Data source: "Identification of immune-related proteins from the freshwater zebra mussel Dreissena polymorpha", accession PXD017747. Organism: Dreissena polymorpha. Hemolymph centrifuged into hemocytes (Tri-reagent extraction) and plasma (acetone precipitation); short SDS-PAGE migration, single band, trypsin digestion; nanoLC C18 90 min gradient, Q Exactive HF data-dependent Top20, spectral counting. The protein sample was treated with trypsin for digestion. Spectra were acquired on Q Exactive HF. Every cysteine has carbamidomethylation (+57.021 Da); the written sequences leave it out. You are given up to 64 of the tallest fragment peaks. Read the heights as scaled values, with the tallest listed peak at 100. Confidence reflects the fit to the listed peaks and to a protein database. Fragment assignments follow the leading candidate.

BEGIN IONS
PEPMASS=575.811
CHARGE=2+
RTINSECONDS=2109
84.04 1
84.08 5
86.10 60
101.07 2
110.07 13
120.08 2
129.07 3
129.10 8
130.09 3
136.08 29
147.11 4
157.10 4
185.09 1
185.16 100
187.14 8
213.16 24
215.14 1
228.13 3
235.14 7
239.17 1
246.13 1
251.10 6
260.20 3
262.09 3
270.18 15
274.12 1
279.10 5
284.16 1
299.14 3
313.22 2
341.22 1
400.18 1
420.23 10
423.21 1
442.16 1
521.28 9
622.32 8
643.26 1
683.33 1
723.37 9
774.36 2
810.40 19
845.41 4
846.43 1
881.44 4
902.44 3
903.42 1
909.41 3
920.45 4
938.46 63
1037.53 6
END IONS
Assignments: [(147.11, "y1 +K"), (260.20, "y2 +L"), (420.23, "y3 +C"), (521.28, "y4 +T"), (622.32, "y5 +T"), (723.37, "y6 +T"), (810.40, "y7 +S"), (881.44, "y8 +A"), (938.46, "y9 +G"), (1037.53, "y10 +V"), (213.16, "b2 +LV"), (270.18, "b3 +G"), (341.22, "b4 +A"), (129.10, "y1-H2O"), (130.09, "y1-NH3"), (920.45, "y9-H2O"), (185.16, "a2"), (313.22, "a4"), (101.07, "int(GA-CO)"), (129.07, "int(GA)"), (157.10, "int(VG)"), (228.13, "int(VGA)"), (246.13, "int(CL-CO)"), (262.09, "int(TC)"), (274.12, "int(CL)"), (84.08, "immonium K-NH3"), (86.10, "immonium L/I")]
Call: LVGASTTTCLK
Estimated probability: 99%
Close rivals: none in contention
Modifications: only the fixed ones
Calculated monoisotopic mass: 1149.6064 Da
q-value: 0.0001
Organism: Dreissena polymorpha
Measured neutral mass: 1149.607 Da